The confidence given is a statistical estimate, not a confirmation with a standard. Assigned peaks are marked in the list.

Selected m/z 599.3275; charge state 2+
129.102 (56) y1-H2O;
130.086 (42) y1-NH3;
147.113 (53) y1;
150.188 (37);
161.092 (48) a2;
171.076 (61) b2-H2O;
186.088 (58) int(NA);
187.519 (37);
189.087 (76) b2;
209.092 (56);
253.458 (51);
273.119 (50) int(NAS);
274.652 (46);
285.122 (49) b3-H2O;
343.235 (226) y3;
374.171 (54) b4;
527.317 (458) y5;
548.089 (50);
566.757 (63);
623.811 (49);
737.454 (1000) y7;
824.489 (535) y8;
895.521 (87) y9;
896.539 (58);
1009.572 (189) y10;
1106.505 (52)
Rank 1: STNASPLPSPVK
Certainty: 0.99
Modifications: none
Chemical formula: C52H88N14O18
Calculated monoisotopic mass: 1196.6401 Da
Cleavages seen: 7 of 11
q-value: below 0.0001
Residues whose order the peaks leave open: S1-T2, P6-L7, P8-S9, P10-V11

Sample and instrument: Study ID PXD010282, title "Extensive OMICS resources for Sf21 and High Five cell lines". Species in the dataset: Spodoptera frugiperda and Trichoplusia ni. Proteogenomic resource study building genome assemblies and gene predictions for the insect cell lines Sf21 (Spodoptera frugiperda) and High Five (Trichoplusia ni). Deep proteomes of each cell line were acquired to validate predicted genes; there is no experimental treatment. Experimental condition: strain: High Five; material: cells; extract: tryptic peptides, high pH reversed-phase prefractionated; method: MaxQuant Andromeda peak list, HCD FTMS. For digestion, trypsin was used. The software merged each recognised isotope cluster into one peak at charge 1.